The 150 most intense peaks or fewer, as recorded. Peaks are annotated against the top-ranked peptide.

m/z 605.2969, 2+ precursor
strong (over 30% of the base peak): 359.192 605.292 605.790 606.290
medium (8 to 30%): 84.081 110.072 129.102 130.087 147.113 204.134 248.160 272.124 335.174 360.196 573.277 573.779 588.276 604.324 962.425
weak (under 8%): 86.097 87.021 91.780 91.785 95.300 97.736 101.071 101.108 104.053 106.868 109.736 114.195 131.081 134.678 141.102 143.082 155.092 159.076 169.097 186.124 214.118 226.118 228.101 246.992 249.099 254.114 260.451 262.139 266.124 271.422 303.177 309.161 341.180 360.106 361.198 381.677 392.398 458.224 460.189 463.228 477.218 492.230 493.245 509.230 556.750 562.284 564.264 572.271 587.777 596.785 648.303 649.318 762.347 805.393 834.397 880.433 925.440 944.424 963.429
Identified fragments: y1 +K (147.113), y2 +T (248.160), y5 +NAE (562.284), y8 +TFD (925.440), b6 (648.303), b7 +N (762.347), b7++ (381.677), b9 +AE (962.425), y1-H2O (129.102), y1-NH3 (130.087), y3-H2O (359.192), b9-H2O (944.424), precursor-NH3++ (596.785), precursor++ (605.292), imm K-NH3 (84.081), imm K (101.108), y3-H2O 13C (360.196), y3-H2O 13C2 (361.198), precursor++ 13C (605.790), b9 13C (963.429)
Proposed peptide: ARGTFDNAETK, probability 0.99
Modifications: none; Precursor mass error: +0.6 ppm; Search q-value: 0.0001; Protein's organism: Mus musculus

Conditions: The sample was taken from Mus musculus. Frozen retinas ground in liquid nitrogen, lysed in SDC buffer, reduced with TCEP, alkylated with chloroacetamide, digested with Lys-C and trypsin, desalted on C18; label-free DDA LC-MS/MS on Q Exactive, MaxQuant/MaxLFQ quantification. Sample conditions: material: retina; genotype: wild type; health: healthy; time: postnatal day 38; setting: dark rearing to postnatal day 28, then cyclic light rearing for 9 days; sex: female. Enzyme used for proteolysis: trypsin. MS/MS on Q Exactive, fragmentation by HCD.